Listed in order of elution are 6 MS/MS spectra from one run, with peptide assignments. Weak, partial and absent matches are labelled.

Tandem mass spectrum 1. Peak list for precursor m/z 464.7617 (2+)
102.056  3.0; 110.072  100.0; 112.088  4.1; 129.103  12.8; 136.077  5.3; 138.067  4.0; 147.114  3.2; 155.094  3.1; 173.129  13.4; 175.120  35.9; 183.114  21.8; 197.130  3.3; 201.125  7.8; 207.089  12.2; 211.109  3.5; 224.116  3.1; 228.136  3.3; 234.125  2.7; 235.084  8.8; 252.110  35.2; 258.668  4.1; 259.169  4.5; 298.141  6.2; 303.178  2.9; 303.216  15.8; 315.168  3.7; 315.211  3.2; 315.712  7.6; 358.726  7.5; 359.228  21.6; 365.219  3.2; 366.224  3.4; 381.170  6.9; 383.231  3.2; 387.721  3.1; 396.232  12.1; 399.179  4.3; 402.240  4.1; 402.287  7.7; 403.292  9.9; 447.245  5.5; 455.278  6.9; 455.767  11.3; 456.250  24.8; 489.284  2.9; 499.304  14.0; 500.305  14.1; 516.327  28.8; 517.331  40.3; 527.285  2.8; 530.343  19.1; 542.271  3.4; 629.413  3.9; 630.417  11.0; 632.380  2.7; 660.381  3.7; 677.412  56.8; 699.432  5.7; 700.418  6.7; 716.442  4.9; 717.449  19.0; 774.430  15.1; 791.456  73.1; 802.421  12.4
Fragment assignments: no ion series assigned
ID: no peptide assigned

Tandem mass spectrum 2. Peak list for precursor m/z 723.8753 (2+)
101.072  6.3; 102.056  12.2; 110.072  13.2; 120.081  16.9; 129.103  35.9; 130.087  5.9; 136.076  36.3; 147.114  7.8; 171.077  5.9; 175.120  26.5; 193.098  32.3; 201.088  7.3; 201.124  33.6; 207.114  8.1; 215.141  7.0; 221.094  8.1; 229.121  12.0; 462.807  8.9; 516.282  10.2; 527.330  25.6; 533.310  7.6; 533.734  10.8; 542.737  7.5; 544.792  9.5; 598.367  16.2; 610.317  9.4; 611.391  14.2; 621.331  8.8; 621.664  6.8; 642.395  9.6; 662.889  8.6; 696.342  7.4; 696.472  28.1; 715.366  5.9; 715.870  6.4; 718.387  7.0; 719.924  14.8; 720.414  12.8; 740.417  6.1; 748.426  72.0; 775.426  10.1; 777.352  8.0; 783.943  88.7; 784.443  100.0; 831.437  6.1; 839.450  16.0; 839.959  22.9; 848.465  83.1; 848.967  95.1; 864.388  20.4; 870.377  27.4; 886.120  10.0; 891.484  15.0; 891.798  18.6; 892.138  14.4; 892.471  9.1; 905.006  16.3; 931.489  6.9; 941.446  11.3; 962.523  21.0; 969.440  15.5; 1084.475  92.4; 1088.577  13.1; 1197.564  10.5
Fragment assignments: no ion series assigned
ID: no peptide assigned

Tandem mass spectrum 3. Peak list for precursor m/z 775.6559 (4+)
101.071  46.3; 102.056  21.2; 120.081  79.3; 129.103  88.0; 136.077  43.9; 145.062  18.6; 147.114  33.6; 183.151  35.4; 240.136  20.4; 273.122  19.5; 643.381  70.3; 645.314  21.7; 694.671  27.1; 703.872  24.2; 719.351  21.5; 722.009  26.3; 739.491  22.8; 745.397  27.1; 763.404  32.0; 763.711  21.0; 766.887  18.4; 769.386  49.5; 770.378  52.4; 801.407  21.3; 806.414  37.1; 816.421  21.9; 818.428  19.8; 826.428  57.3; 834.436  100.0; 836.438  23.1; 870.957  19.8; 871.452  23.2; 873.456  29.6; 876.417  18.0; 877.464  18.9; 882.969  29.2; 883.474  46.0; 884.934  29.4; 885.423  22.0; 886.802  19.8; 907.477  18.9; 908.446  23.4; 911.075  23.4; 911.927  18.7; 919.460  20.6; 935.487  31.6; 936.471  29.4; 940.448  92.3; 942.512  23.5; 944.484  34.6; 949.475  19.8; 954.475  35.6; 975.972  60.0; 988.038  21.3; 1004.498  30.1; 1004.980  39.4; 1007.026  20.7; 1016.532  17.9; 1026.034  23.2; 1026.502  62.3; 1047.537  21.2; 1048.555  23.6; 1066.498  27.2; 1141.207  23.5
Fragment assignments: no ion series assigned
ID: no reliable match

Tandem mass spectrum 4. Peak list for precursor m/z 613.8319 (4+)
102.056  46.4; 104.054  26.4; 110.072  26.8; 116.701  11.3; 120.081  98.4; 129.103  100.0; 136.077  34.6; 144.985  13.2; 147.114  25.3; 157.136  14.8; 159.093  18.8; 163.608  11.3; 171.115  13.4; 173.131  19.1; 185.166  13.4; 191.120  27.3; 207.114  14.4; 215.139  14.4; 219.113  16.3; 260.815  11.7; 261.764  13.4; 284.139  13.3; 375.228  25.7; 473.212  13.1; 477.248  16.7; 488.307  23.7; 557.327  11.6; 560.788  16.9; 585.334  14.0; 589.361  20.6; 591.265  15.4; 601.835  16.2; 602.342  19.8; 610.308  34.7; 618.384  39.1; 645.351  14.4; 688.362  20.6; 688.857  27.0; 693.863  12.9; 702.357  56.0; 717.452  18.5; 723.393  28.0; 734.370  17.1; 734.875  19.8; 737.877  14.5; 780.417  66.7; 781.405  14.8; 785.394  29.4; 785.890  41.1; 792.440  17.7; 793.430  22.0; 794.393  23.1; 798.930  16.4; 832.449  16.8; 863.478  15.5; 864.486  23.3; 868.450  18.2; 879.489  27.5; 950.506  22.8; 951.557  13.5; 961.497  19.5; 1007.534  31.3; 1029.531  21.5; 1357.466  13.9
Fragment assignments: no ion series assigned
ID: no confident match

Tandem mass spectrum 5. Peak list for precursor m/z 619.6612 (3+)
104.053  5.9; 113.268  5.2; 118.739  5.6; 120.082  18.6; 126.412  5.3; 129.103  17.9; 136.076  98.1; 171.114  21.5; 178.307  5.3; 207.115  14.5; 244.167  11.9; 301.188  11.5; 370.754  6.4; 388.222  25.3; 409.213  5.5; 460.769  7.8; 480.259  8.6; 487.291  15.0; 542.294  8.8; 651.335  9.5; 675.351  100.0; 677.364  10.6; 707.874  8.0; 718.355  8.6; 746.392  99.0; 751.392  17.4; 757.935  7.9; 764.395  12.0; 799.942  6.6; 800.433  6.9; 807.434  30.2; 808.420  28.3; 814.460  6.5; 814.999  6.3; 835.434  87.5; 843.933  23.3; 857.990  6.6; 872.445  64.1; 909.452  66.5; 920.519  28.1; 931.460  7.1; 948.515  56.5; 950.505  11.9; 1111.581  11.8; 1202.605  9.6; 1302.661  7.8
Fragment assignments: no ion series assigned
ID: no peptide assigned

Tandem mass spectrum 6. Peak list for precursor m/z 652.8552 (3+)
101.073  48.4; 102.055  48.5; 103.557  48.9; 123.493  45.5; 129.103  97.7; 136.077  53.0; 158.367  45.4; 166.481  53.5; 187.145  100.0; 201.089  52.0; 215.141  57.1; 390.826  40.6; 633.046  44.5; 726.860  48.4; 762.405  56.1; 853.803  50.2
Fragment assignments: no ion series assigned
ID: no reliable match

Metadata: Sample source (organism): Acididesulfobacillus acetoxydans. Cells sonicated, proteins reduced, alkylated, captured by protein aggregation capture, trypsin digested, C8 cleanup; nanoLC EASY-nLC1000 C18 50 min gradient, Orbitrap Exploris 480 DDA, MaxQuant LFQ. Cleavage enzyme: trypsin. MS instrument: Orbitrap Exploris 480 | fragmentation: HCD.